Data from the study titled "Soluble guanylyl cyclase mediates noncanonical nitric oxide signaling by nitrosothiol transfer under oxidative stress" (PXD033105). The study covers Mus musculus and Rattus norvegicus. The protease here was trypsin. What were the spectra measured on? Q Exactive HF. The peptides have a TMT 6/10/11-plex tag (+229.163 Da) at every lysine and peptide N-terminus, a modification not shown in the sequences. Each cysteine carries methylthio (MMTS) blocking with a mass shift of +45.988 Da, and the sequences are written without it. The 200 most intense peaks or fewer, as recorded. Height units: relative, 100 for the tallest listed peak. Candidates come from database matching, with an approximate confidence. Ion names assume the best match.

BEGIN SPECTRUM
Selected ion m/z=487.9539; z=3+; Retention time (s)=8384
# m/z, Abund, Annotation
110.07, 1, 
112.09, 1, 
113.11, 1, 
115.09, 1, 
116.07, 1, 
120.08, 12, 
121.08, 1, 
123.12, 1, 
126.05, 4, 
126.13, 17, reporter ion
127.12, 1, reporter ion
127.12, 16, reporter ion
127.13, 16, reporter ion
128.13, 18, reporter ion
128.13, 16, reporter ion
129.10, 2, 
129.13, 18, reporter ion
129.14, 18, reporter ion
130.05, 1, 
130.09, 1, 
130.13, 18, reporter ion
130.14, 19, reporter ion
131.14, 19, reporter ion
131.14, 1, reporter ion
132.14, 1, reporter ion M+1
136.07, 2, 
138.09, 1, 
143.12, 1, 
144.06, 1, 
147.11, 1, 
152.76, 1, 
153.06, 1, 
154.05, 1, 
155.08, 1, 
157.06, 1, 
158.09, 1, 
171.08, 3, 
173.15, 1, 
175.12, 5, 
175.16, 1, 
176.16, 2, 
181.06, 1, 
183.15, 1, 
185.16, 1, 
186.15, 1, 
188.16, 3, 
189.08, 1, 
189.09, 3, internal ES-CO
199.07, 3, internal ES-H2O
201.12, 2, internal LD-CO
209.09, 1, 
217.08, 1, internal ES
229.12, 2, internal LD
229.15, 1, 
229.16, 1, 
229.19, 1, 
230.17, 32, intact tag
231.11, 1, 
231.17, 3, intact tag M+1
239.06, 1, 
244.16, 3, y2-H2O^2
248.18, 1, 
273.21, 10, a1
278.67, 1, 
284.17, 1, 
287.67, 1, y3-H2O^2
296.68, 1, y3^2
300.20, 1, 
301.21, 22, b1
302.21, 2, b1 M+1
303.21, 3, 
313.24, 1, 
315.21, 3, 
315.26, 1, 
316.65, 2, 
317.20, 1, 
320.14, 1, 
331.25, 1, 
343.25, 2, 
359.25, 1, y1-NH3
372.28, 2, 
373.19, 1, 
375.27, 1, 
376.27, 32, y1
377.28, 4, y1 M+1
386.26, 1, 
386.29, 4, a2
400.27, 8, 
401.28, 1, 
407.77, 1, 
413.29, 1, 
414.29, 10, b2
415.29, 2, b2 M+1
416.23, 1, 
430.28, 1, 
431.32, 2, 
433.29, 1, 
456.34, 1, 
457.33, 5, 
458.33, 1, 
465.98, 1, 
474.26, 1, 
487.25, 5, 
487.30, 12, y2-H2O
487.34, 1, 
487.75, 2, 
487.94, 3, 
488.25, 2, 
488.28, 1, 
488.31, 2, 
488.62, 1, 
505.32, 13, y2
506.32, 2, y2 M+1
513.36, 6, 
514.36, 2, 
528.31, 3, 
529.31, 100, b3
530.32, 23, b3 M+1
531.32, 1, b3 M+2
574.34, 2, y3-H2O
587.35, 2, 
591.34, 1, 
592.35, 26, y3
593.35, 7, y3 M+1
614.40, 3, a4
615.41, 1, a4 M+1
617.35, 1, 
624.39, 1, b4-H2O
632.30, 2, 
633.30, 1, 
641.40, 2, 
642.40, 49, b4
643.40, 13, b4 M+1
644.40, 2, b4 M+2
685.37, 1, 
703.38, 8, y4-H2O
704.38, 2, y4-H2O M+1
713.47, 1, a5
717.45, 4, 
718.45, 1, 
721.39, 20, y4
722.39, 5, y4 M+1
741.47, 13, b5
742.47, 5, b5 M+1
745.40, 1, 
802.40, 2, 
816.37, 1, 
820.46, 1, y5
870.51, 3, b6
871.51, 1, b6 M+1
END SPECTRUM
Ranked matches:
1. ALDIVESEK [99%]
Elemental formula: C59[13C]8H114N12[15N]2O21
Intensity explained: 82%
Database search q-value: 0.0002
Measured neutral mass: 1460.840 Da